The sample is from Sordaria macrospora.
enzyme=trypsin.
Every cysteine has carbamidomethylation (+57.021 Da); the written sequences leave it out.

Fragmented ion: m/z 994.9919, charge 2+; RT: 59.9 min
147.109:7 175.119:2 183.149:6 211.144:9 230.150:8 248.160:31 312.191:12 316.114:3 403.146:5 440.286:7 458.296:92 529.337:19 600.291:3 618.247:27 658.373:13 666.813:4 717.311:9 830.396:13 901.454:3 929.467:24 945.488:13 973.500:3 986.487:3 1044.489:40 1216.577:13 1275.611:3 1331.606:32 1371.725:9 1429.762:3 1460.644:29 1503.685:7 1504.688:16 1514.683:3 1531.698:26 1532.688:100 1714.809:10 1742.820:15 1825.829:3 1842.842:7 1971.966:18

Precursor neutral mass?
(m/z − 1.00728) × 2 = 1987.969 Da.

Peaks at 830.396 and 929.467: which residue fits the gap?
Between the peaks lies a gap of 99.071, matching valine (V), for which the residue mass is 99.068.

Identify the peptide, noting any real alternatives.
RWCDVLVDTADEAPLTK, 0.99

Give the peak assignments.
458.296 [y4] | 1044.489 [b8] | 1331.606 [b11] | 248.160 [y2] | 1460.644 [b12] | 618.247 [b4] | 1531.698 [b13] | 929.467 [b7] | 529.337 [y5] | 945.488 [y9] | 1216.577 [b10] | 658.373 [y6] | 830.396 [b6] | 312.191 [internal PLT] | 211.144 [internal PL] | 1371.725 [y13] | 717.311 [b5] | 230.150 [y2-H2O] | 1842.842 [b16] | 1503.685 [a13] | 440.286 [y4-H2O] | 183.149 [internal PL-CO] | 403.146 [internal DTAD] | 986.487 [parent-NH3 2+] | 1825.829 [b16-NH3] | 316.114 [internal ADE]

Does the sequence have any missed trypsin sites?
1 (after R1).

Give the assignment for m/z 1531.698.
The peak at m/z 1531.698 is assigned to b13, which represents the first 13 residues (RWCDVLVDTADEA), charge 1+.

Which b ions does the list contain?
b4, b5, b6, b7, b8, b10, b11, b12, b13 and b16.

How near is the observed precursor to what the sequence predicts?
By calculation the m/z is 994.9909, which means an error of +1.0 ppm.